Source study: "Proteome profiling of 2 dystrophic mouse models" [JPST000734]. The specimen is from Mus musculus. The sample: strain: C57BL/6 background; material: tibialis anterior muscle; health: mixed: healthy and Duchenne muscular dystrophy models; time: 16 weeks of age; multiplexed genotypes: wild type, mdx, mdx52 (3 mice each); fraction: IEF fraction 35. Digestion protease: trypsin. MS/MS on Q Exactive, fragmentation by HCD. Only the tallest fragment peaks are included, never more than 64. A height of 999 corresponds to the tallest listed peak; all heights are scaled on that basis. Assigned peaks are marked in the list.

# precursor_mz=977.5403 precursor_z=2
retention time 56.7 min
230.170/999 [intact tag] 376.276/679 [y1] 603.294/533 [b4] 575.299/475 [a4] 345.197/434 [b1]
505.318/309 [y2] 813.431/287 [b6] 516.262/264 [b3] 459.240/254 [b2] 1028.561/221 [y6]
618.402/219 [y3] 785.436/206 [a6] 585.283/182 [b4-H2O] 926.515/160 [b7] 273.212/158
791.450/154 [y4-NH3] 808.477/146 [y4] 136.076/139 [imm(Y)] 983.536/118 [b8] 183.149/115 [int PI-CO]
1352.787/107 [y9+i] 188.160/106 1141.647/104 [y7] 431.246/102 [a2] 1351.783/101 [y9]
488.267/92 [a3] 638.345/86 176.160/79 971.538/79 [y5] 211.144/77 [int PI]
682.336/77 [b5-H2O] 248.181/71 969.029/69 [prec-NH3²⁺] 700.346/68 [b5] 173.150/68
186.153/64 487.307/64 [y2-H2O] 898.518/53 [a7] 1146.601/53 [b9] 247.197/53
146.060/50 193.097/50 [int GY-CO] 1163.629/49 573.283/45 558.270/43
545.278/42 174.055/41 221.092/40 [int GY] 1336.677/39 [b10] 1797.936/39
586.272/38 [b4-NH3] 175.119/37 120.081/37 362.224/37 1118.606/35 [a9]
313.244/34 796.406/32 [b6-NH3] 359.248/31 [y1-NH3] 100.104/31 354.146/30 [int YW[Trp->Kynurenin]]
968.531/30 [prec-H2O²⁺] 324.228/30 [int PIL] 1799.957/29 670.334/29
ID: [TMT6plex]-DNGSPILGYW[Trp->Kynurenin]LEK[TMT6plex] (confidence 0.90)
Chemical formula: C84[13C]8H142N18[15N]2O26 | Mass error: +2.4 ppm | Explained intensity: 86% | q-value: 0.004 | Species: Mus musculus | Neutral mass: 1953.066 Da | Order taken from the database: none